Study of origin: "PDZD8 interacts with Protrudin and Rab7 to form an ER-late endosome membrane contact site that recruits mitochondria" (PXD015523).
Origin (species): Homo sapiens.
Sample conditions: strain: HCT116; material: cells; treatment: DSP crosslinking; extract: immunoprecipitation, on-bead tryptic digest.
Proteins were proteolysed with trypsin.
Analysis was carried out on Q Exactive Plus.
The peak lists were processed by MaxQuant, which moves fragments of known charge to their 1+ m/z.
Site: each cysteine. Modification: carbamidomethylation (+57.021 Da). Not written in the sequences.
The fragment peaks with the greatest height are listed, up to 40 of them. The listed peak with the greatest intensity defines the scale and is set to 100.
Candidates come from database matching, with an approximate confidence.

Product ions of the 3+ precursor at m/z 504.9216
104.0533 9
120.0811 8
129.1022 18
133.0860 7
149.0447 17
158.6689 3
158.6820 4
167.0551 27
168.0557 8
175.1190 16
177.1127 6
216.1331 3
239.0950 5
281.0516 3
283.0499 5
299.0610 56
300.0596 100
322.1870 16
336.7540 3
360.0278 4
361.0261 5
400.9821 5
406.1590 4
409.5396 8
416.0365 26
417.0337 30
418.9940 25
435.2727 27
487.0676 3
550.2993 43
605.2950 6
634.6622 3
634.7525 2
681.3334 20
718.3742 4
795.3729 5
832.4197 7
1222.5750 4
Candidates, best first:
  AKFEELNMDLFR: 99%
Modified residues: none
Elemental formula: C68H105N17O20S
Monoisotopic mass: 1511.7442 Da
Bonds covered: 7 of 11
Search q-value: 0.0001
Source protein: Endoplasmic reticulum chaperone BiP (HSPA5, P11021)
Protein positions: 325-336
Residues whose order the peaks leave open: A1-E5
Ion assignments: y1 (175.1190) | y2 (322.1870) | y3 (435.2727) | y4 (550.2993) | y5 (681.3334) | y6 (795.3729) | b5 (605.2950) | b6 (718.3742) | b7 (832.4197) | internal FEE (406.1590) | Imm-M (104.0533) | Imm-F (120.0811)